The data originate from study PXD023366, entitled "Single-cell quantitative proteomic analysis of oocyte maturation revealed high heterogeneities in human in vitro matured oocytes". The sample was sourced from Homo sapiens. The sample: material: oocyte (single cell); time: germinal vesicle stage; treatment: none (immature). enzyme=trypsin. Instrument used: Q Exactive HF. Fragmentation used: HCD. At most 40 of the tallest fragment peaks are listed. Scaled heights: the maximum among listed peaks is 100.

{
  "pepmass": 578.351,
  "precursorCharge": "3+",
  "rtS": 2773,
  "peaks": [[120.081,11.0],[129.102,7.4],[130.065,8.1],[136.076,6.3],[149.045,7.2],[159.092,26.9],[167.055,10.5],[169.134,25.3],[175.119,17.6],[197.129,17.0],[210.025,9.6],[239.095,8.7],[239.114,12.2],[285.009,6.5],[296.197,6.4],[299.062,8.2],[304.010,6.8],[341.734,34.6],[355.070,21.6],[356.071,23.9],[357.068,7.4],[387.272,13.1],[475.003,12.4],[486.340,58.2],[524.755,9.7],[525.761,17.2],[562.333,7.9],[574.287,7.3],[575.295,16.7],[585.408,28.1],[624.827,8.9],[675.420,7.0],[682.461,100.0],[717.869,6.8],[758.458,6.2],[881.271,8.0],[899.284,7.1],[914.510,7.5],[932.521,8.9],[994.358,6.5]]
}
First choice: LPLHTLTSSTPVVLVR, probability 0.90
Modifications: none
Molecular formula: C79H137N21O22
Matched intensity: 55%
Backbone bonds with an ion: 7 of 15
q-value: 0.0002
Protein match: Transmembrane protein 11, mitochondrial (TMEM11, P17152)
Protein positions: 146-161
Protein's organism: Homo sapiens
Observed mass: 1732.031 Da
Marked peaks: 169.13 = PV-CO internal; 175.12 = y1; 197.13 = PV internal; 239.11 = HT internal; 296.20 = PVV internal; 341.73 = y6²⁺; 387.27 = y3; 486.34 = y4; 562.33 = b5; 585.41 = y5; 675.42 = b6; 682.46 = y6; 758.46 = b7-H2O; 932.52 = b9-H2O